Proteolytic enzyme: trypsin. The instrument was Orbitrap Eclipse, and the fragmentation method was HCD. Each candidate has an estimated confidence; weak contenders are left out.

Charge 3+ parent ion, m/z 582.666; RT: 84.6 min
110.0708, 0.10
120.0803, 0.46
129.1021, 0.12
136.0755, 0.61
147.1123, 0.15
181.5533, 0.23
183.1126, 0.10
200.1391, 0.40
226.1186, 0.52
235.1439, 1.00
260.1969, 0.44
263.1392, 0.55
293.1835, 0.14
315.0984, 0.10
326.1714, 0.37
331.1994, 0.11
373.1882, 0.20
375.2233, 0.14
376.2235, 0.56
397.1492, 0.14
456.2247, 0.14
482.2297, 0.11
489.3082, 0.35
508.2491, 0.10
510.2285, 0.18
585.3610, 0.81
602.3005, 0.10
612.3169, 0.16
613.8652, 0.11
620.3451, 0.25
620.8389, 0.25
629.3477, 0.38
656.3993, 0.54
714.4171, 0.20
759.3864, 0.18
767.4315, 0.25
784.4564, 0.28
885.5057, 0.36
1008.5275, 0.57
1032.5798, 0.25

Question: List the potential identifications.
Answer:
1) YVLLPQFTQAPIDIK, probability 0.99

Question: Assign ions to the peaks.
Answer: 147.1123 y1, 260.1969 y2, 375.2233 y3, 585.3610 y5, 293.1835 y5²⁺, 656.3993 y6, 784.4564 y7, 885.5057 y8, 1032.5798 y9, 629.3477 y11²⁺, 263.1392 b2, 376.2235 b3, 489.3082 b4, 714.4171 b6, 129.1021 y1-H2O, 767.4315 y7-NH3, 620.3451 y11-H2O²⁺, 620.8389 y11-NH3²⁺, 235.1439 a2, 226.1186 int. PQ, 326.1714 int. PID, 373.1882 int. PQF, 120.0803 immonium F, 136.0755 immonium Y